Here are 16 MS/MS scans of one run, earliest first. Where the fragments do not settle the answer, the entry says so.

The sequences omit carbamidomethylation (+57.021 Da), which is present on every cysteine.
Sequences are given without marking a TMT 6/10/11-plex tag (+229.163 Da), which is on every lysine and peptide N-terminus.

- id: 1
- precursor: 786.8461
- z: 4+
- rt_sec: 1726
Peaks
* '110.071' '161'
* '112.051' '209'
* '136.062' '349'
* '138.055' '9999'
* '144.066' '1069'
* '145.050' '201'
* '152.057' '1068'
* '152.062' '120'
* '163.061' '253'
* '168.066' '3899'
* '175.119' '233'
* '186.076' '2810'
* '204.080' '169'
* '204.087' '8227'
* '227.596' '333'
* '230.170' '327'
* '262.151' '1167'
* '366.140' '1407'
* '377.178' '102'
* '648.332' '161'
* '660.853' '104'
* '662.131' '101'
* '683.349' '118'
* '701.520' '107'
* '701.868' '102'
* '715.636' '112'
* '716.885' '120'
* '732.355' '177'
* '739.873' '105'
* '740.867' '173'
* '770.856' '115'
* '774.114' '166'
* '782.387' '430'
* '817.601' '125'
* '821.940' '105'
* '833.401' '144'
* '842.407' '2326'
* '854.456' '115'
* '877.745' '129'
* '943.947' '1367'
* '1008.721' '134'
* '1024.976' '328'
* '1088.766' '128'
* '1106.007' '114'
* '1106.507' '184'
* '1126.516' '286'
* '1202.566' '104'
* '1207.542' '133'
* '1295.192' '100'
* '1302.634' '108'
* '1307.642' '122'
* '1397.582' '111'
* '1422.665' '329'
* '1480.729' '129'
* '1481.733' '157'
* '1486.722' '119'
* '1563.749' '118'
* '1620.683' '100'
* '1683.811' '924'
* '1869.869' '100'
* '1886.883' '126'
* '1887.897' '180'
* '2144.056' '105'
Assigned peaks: 138.055 -> HexNAc fragment oxonium | 144.066 -> HexNAc fragment oxonium | 168.066 -> HexNAc-2H2O oxonium | 175.119 -> y1 | 186.076 -> HexNAc-H2O oxonium | 204.087 -> HexNAc oxonium | 230.170 -> whole tag | 262.151 -> y2 | 366.140 -> HexHexNAc oxonium | 377.178 -> y3 | 648.332 -> y6 | 740.867 -> Y0++ | 833.401 -> b5 | 842.407 -> Y1++ | 943.947 -> Y2++ | 1024.976 -> Y3++ | 1106.007 -> Y4++ | 1106.507 -> Y4++ 13C | 1202.566 -> b9-NH3 | 1480.729 -> Y0 | 1481.733 -> Y0 13C | 1683.811 -> Y1 | 1886.883 -> Y2 | 1887.897 -> Y2 13C
Match: SCINESAIDSR, glycosylated (about 1664 Da of glycan, composition uncertain), probability 0.90

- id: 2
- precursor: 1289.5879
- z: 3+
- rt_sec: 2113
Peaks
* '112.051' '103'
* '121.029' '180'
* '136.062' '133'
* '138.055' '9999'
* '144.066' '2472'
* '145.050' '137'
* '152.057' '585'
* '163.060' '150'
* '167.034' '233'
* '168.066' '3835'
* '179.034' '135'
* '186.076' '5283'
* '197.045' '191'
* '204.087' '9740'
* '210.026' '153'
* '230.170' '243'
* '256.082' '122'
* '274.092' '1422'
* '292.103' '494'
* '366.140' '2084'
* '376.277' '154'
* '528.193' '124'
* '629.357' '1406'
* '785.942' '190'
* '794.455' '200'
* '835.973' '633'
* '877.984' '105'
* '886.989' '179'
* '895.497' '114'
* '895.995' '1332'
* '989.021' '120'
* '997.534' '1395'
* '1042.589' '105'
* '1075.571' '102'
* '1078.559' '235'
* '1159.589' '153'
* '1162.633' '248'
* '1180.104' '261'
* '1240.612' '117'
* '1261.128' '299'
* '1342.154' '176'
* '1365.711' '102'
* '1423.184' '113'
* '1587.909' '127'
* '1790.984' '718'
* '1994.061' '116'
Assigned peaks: 138.055 -> HexNAc fragment oxonium | 144.066 -> HexNAc fragment oxonium | 168.066 -> HexNAc-2H2O oxonium | 186.076 -> HexNAc-H2O oxonium | 204.087 -> HexNAc oxonium | 230.170 -> whole tag | 274.092 -> NeuAc-H2O oxonium | 292.103 -> NeuAc oxonium | 366.140 -> HexHexNAc oxonium | 376.277 -> y1 | 528.193 -> Hex2HexNAc oxonium | 629.357 -> b3 | 794.455 -> Y0++ | 895.497 -> b6-NH3 | 895.995 -> Y1++ | 997.534 -> Y2++ | 1078.559 -> Y3++ | 1159.589 -> Y4++ | 1240.612 -> Y5++ | 1587.909 -> Y0 | 1790.984 -> Y1 | 1994.061 -> Y2
Match: RQDPVSWNK carrying about 2279 Da of N-glycan of unsettled composition, probability 0.90

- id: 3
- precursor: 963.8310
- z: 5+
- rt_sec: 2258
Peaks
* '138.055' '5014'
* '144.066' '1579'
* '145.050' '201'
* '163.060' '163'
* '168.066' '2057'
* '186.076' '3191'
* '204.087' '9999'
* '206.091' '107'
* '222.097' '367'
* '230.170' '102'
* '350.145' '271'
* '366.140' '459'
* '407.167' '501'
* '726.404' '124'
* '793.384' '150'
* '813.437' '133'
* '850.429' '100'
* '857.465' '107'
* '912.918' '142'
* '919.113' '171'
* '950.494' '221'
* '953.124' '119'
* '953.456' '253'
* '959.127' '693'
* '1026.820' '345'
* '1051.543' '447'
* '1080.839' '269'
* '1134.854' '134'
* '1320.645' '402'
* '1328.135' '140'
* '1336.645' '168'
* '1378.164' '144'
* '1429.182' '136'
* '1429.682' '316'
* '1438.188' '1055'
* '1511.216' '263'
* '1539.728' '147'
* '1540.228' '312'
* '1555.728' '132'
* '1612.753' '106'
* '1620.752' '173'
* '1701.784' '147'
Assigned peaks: 138.055 -> HexNAc fragment oxonium | 144.066 -> HexNAc fragment oxonium | 168.066 -> HexNAc-2H2O oxonium | 186.076 -> HexNAc-H2O oxonium | 204.087 -> HexNAc oxonium | 230.170 -> whole tag | 366.140 -> HexHexNAc oxonium | 407.167 -> internal PGDH | 726.404 -> b4 | 793.384 -> b12++ | 813.437 -> b5 | 950.494 -> b6 | 959.127 -> Y1+++ | 1026.820 -> Y2+++ | 1051.543 -> b7 | 1080.839 -> Y3+++ | 1134.854 -> Y4+++ | 1320.645 -> b10 | 1336.645 -> Y0++ | 1438.188 -> Y1++ | 1511.216 -> Y1+Fuc++ | 1539.728 -> Y2++ | 1540.228 -> Y2++ 13C | 1612.753 -> Y2+Fuc++ | 1620.752 -> Y3++ | 1701.784 -> Y4++
Match: FTFTSHTPGDHQICLHSNSTR with an N-glycan of about 2143 Da, composition not settled, probability 0.90

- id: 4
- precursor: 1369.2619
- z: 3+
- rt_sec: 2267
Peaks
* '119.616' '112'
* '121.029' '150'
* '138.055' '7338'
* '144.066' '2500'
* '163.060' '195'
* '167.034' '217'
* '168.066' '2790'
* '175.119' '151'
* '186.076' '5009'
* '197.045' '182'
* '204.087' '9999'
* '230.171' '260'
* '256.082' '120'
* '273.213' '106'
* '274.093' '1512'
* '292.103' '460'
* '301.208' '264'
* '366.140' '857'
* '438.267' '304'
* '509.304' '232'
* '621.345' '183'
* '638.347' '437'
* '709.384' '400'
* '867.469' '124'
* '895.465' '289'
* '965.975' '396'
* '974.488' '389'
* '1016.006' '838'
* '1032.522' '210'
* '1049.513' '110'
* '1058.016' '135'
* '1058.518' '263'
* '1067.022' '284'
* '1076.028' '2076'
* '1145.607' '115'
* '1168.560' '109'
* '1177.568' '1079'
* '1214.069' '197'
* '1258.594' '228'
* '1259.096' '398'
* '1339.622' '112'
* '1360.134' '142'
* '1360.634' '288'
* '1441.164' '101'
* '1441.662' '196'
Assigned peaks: 138.055 -> HexNAc fragment oxonium | 144.066 -> HexNAc fragment oxonium | 168.066 -> HexNAc-2H2O oxonium | 175.119 -> y1 | 186.076 -> HexNAc-H2O oxonium | 204.087 -> HexNAc oxonium | 230.171 -> whole tag | 273.213 -> a1 | 274.093 -> NeuAc-H2O oxonium | 292.103 -> NeuAc oxonium | 301.208 -> b1 | 366.140 -> HexHexNAc oxonium | 438.267 -> b2 | 509.304 -> b3 | 638.347 -> b4 | 709.384 -> b5 | 867.469 -> a6 | 895.465 -> b6 | 974.488 -> Y0++ | 1032.522 -> b7 | 1076.028 -> Y1++ | 1145.607 -> b8 | 1177.568 -> Y2++ | 1258.594 -> Y3++ | 1259.096 -> Y3++ 13C | 1339.622 -> Y4++
Match: AHAEAWHLYN(+2157.78)STYR, probability 0.90
Formula: C169[13C]4H262N31[15N]O82
Calculated mass: 4104.7420 Da
Species: Mus musculus

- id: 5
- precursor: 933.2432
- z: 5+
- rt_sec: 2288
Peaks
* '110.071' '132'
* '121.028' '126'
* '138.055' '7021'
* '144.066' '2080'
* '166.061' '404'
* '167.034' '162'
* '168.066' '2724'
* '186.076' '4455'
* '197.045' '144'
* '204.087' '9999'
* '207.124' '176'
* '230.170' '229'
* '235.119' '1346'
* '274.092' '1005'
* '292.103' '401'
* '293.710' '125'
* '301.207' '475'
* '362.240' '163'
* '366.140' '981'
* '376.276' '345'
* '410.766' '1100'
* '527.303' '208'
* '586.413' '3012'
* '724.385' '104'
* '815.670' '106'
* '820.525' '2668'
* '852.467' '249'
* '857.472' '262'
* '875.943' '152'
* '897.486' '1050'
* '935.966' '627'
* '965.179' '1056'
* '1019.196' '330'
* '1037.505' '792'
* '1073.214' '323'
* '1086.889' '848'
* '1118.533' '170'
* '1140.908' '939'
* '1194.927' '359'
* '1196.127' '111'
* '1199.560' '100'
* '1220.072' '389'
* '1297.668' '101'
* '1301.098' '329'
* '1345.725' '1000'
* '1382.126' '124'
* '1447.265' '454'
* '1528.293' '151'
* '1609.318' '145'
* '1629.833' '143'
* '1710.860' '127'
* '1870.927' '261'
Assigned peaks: 110.071 -> H immonium | 138.055 -> HexNAc fragment oxonium | 144.066 -> HexNAc fragment oxonium | 168.066 -> HexNAc-2H2O oxonium | 186.076 -> HexNAc-H2O oxonium | 204.087 -> HexNAc oxonium | 207.124 -> internal PH-CO | 230.170 -> whole tag | 235.119 -> internal PH | 293.710 -> y3++ | 301.207 -> b1 | 362.240 -> y4++ | 366.140 -> HexHexNAc oxonium | 376.276 -> y1 | 410.766 -> y5++ | 527.303 -> b3 | 586.413 -> y3 | 820.525 -> y5 | 852.467 -> b6 | 897.486 -> Y1+++ | 965.179 -> Y2+++ | 1019.196 -> Y3+++ | 1073.214 -> Y4+++ | 1345.725 -> Y1++ | 1447.265 -> Y2++ | 1528.293 -> Y3++ | 1609.318 -> Y4++
Match: APEPVEIRENSTDPHPIK carrying about 2175 Da of N-glycan of unsettled composition, probability 0.90

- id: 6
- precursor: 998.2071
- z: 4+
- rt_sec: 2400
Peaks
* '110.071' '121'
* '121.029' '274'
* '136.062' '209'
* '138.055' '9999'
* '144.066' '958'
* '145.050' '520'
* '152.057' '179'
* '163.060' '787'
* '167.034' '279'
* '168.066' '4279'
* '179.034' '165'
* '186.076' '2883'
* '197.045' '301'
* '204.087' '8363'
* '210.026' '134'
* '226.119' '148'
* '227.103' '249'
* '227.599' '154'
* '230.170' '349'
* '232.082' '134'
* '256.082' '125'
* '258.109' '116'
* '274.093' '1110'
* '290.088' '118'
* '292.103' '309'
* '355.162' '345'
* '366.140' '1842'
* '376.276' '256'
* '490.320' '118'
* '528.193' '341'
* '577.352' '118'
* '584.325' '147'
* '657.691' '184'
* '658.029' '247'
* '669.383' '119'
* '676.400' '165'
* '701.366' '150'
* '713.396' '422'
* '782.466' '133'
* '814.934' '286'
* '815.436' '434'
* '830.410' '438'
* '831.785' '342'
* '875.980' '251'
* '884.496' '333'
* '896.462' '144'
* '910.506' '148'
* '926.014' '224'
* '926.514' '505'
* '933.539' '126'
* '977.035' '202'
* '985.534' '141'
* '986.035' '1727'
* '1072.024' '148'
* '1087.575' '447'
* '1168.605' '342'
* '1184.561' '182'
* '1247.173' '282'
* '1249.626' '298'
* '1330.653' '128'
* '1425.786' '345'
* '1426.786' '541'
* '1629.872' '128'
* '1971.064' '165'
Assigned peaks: 110.071 -> H immonium | 138.055 -> HexNAc fragment oxonium | 144.066 -> HexNAc fragment oxonium | 168.066 -> HexNAc-2H2O oxonium | 186.076 -> HexNAc-H2O oxonium | 204.087 -> HexNAc oxonium | 230.170 -> whole tag | 274.093 -> NeuAc-H2O oxonium | 292.103 -> NeuAc oxonium | 366.140 -> HexHexNAc oxonium | 376.276 -> y1 | 490.320 -> y2 | 528.193 -> Hex2HexNAc oxonium | 577.352 -> y3 | 657.691 -> Y1+++ | 658.029 -> Y1+++ 13C | 669.383 -> b3 | 782.466 -> b4 | 884.496 -> Y0++ | 986.035 -> Y1++ | 1087.575 -> Y2++ | 1168.605 -> Y3++ | 1249.626 -> Y4++ | 1330.653 -> Y5++ | 1971.064 -> Y1
Match: YLYLASNHSNK carrying about 2222 Da of N-glycan of unsettled composition, probability 0.90

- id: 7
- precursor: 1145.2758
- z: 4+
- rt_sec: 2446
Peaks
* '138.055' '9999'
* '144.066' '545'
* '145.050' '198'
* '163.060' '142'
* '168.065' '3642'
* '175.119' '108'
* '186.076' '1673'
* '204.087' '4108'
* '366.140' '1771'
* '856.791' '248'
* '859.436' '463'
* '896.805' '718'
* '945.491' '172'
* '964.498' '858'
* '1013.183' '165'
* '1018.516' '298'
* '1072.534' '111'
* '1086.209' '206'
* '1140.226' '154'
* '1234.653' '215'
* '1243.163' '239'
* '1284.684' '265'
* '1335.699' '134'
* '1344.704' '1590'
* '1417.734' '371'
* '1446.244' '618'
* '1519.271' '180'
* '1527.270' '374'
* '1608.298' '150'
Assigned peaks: none
Match: none found

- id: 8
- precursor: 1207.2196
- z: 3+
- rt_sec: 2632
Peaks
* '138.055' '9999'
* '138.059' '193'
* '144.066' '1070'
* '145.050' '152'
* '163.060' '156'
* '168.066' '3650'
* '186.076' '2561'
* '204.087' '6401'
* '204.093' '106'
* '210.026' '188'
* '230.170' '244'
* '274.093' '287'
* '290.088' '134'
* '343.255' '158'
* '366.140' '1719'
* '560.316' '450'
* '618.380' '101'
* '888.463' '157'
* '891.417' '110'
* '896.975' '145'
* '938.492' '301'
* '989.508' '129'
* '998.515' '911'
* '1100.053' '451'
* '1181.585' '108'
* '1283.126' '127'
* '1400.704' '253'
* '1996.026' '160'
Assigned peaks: 138.055 -> HexNAc fragment oxonium | 144.066 -> HexNAc fragment oxonium | 168.066 -> HexNAc-2H2O oxonium | 186.076 -> HexNAc-H2O oxonium | 204.087 -> HexNAc oxonium | 230.170 -> whole tag | 343.255 -> b1 | 366.140 -> HexHexNAc oxonium | 560.316 -> y6 | 618.380 -> b3 | 891.417 -> y9 | 896.975 -> Y0++ | 998.515 -> Y1++ | 1100.053 -> Y2++ | 1996.026 -> Y1
Match: IFQANVSEDAAVGSR carrying about 1826 Da of N-glycan of unsettled composition, taking the precursor as the M+1 isotope peak, probability 0.90

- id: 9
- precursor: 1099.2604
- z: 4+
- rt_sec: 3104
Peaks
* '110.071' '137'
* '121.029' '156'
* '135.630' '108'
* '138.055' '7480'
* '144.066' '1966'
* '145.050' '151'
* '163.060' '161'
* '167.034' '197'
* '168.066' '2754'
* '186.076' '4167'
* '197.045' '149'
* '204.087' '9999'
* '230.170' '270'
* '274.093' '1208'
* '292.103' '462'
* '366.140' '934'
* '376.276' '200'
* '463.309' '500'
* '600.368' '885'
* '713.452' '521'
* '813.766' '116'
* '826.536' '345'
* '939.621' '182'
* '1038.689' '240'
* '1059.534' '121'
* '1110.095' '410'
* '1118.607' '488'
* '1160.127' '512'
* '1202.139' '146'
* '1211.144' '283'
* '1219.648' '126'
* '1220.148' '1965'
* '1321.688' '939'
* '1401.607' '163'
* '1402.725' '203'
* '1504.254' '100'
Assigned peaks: none
Match: no reliable match

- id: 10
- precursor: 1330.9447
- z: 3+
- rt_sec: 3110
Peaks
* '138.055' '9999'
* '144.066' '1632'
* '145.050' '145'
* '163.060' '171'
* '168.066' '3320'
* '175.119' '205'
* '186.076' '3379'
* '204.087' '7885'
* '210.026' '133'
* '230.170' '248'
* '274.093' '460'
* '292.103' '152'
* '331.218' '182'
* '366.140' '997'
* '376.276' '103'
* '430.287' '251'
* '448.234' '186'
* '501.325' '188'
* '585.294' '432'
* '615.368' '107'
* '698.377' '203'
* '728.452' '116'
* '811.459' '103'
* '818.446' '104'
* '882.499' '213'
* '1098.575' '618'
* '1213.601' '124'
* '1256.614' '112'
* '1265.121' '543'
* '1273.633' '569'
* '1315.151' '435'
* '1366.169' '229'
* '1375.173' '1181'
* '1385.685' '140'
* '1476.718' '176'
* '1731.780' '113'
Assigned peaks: 138.055 -> HexNAc fragment oxonium | 144.066 -> HexNAc fragment oxonium | 168.066 -> HexNAc-2H2O oxonium | 175.119 -> y1 | 186.076 -> HexNAc-H2O oxonium | 204.087 -> HexNAc oxonium | 230.170 -> whole tag | 331.218 -> b1 | 366.140 -> HexHexNAc oxonium | 430.287 -> b2 | 448.234 -> y3 | 501.325 -> b3 | 585.294 -> y4 | 615.368 -> b4 | 698.377 -> y5 | 728.452 -> b5 | 811.459 -> y6 | 882.499 -> y7 | 1098.575 -> y9 | 1213.601 -> y10 | 1273.633 -> Y0++ | 1375.173 -> Y1++ | 1385.685 -> y12 | 1476.718 -> Y2++ | 1731.780 -> y15
Match: TVANLSGCEATDSEALIHCLR plus an N-glycan near 1445 Da; its composition is open, probability 0.90

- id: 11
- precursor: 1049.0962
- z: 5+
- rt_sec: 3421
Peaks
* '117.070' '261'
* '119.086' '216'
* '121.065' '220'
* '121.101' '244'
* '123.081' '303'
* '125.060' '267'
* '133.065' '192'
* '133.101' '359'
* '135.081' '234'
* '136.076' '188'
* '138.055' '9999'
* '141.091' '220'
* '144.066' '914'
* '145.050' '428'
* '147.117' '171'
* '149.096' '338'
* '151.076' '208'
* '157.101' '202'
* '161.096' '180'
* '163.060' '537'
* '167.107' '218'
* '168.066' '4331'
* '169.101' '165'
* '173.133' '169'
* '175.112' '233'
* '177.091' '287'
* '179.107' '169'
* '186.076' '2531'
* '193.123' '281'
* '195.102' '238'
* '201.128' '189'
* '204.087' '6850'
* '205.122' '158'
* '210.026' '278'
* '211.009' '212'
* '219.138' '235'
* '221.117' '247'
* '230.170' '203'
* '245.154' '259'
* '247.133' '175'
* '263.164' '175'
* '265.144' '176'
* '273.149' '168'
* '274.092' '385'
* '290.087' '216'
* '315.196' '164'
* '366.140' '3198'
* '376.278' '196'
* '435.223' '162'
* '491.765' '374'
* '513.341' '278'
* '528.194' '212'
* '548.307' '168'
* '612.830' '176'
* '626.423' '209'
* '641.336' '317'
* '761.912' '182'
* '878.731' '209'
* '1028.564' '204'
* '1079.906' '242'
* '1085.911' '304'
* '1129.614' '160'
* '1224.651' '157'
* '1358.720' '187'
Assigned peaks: none
Match: not identified

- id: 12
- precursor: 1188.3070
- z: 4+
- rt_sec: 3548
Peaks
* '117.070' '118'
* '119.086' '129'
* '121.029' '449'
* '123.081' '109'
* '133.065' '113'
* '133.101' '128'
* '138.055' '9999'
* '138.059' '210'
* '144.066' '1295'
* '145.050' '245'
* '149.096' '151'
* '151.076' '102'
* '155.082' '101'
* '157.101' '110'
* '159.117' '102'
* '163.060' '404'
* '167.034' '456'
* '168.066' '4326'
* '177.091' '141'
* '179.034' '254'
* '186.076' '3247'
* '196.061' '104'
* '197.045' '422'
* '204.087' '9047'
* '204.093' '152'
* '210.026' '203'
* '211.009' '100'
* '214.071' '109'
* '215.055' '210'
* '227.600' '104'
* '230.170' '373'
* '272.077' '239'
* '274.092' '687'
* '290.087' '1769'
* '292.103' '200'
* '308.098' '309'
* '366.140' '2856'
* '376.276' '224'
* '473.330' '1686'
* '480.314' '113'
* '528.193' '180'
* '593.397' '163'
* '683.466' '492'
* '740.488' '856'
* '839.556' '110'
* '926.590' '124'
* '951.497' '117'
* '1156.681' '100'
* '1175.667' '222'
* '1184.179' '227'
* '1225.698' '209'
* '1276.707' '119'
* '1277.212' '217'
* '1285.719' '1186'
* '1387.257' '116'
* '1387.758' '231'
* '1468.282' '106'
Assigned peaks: 138.055 -> HexNAc fragment oxonium | 144.066 -> HexNAc fragment oxonium | 155.082 -> internal GP | 168.066 -> HexNAc-2H2O oxonium | 186.076 -> HexNAc-H2O oxonium | 204.087 -> HexNAc oxonium | 230.170 -> whole tag | 290.087 -> NeuGc-H2O oxonium | 308.098 -> NeuGc oxonium | 366.140 -> HexHexNAc oxonium | 376.276 -> y1 | 473.330 -> y2 | 480.314 -> b2 | 528.193 -> Hex2HexNAc oxonium | 593.397 -> b3 | 683.466 -> y4 | 740.488 -> y5 | 839.556 -> y6 | 926.590 -> y7 | 1156.681 -> y9 | 1184.179 -> Y0++ | 1285.719 -> Y1++ | 1387.257 -> Y2++ | 1387.758 -> Y2++ 13C | 1468.282 -> Y3++
Match: LHINYNNLTESVGPLPK, glycosylated (about 2383 Da of glycan, composition uncertain), probability 0.90

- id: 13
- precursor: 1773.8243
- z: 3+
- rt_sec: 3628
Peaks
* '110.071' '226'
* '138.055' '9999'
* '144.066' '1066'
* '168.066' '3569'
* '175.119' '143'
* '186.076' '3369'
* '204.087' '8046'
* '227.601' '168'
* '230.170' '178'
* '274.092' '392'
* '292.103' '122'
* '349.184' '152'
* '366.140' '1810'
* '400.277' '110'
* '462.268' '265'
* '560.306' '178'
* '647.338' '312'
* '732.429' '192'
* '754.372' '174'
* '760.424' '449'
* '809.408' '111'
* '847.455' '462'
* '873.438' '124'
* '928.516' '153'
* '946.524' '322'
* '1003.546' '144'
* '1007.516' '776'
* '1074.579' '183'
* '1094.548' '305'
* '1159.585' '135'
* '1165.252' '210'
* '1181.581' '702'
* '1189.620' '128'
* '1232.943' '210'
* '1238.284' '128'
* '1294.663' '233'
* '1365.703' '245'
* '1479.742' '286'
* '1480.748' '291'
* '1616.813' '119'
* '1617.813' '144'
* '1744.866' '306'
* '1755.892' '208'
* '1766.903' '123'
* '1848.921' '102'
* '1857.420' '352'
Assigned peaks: none
Match: unknown

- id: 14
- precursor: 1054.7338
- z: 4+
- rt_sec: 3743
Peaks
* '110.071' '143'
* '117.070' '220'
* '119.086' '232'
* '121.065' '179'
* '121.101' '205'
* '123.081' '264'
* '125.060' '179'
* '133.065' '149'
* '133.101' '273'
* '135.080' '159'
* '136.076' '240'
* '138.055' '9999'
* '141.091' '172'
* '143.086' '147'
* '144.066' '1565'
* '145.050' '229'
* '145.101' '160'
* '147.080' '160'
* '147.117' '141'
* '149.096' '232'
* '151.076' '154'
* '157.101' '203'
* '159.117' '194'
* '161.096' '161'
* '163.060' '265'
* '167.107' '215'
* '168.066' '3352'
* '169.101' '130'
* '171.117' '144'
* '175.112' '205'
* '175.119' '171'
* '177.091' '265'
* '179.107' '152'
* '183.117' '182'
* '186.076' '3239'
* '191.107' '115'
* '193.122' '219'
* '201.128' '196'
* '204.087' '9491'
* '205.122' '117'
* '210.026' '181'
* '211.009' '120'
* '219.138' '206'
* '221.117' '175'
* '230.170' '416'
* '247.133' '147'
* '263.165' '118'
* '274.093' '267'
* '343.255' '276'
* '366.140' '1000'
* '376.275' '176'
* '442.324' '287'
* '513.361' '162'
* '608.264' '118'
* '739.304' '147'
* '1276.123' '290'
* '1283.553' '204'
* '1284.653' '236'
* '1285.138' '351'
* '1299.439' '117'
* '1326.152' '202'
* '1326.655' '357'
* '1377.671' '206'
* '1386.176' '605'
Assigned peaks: none
Match: no confident match

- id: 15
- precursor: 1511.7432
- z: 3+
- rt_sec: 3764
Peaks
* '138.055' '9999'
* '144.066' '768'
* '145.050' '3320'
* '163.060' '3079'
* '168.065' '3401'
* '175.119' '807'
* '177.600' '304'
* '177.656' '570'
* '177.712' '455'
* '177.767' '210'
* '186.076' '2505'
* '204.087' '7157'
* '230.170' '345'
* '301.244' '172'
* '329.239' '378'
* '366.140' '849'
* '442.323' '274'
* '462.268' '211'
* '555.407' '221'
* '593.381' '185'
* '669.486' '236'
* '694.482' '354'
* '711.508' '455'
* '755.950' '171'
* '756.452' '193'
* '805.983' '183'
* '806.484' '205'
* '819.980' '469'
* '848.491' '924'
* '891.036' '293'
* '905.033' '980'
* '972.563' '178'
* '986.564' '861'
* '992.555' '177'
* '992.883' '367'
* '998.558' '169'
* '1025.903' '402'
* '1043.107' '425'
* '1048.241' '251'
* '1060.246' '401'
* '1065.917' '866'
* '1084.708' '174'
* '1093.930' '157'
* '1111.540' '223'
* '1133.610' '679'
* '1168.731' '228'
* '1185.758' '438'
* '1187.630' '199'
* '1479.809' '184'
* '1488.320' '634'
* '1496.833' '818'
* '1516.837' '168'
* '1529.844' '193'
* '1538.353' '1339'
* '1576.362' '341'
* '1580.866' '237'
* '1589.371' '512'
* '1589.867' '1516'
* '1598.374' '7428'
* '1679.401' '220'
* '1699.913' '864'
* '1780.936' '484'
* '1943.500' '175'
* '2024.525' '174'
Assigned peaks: 138.055 -> HexNAc fragment oxonium | 144.066 -> HexNAc fragment oxonium | 168.065 -> HexNAc-2H2O oxonium | 175.119 -> y1 | 186.076 -> HexNAc-H2O oxonium | 204.087 -> HexNAc oxonium | 230.170 -> whole tag | 301.244 -> a1 | 329.239 -> b1 | 366.140 -> HexHexNAc oxonium | 442.323 -> b2 | 462.268 -> y4 | 555.407 -> b3 | 593.381 -> b8++ | 694.482 -> b4-NH3 | 711.508 -> b4 | 755.950 -> b11++ | 756.452 -> b11++ 13C | 819.980 -> b12++ | 848.491 -> b13++ | 905.033 -> b14++ | 986.564 -> b15++ | 1043.107 -> b16++ | 1065.917 -> Y1+++ | 1084.708 -> b7 | 1133.610 -> Y2+++ | 1168.731 -> b8-NH3 | 1185.758 -> b8 | 1187.630 -> Y3+++ | 1496.833 -> Y0++ | 1598.374 -> Y1++ | 1699.913 -> Y2++ | 1780.936 -> Y3++
Match: VILRPYLTPNNQGLYIFQGN(+1540.53)STVR, probability 0.90
Formula: C192[13C]4H315N38[15N]O82
Calculated mass: 4532.1782 Da
Species: Mus musculus

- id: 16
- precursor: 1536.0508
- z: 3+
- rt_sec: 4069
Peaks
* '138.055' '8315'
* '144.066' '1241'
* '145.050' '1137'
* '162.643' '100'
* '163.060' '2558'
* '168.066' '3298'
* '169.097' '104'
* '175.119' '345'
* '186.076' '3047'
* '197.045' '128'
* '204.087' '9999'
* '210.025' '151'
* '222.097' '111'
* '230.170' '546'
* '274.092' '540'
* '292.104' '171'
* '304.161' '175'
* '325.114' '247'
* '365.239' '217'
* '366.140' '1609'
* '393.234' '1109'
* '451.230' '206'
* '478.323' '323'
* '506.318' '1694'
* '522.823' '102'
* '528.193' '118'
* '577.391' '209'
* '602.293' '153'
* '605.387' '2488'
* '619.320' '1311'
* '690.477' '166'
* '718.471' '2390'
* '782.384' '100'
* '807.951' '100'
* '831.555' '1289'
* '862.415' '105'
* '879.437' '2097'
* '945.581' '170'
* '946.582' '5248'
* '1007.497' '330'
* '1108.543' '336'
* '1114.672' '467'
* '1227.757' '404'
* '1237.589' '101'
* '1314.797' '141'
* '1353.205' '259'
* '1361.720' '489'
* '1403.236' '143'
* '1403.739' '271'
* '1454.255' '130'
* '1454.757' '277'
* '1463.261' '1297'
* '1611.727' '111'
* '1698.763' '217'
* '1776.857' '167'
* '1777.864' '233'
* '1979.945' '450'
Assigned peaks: 138.055 -> HexNAc fragment oxonium | 144.066 -> HexNAc fragment oxonium | 168.066 -> HexNAc-2H2O oxonium | 169.097 -> internal PA | 175.119 -> y1 | 186.076 -> HexNAc-H2O oxonium | 204.087 -> HexNAc oxonium | 230.170 -> whole tag | 274.092 -> NeuAc-H2O oxonium | 292.104 -> NeuAc oxonium | 304.161 -> y2 | 365.239 -> a1 | 366.140 -> HexHexNAc oxonium | 393.234 -> b1 | 451.230 -> y3 | 478.323 -> a2 | 506.318 -> b2 | 528.193 -> Hex2HexNAc oxonium | 577.391 -> a3 | 602.293 -> y5-NH3 | 605.387 -> b3 | 619.320 -> y5 | 690.477 -> a4 | 718.471 -> b4 | 782.384 -> y6 | 831.555 -> b5 | 862.415 -> y7-NH3 | 879.437 -> y7 | 946.582 -> b6 | 1007.497 -> y8 | 1108.543 -> y9 | 1114.672 -> b8 | 1227.757 -> b9 | 1237.589 -> y10 | 1314.797 -> b10 | 1361.720 -> Y0++ | 1463.261 -> Y1++ | 1776.857 -> y16 | 1777.864 -> y16 13C
Match: YIVILDPAISGNETQPYPAFER, glycosylated (about 1882 Da of glycan, composition uncertain), taking the precursor as the M+2 isotope peak, probability 0.90

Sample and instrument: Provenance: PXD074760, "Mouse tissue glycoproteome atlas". Sample species: Mus musculus. RIPA lysis, acetone precipitation, reduction/alkylation, trypsin digestion, TMT11plex labelling per tissue (5 male, 5 female, pooled reference), ZIC-HILIC glycopeptide enrichment; nanoLC on Aurora column, Orbitrap Exploris 240, positive DDA, stepped HCD for glycopeptides. The sample: strain: C57BL/6N; material: small intestine; extract: glycopeptide enriched (ZIC-HILIC); sex: 5 male and 5 female mice plus pooled reference in one TMT set. Digestion enzyme: trypsin. Spectra were recorded on Orbitrap Exploris 240 using HCD fragmentation.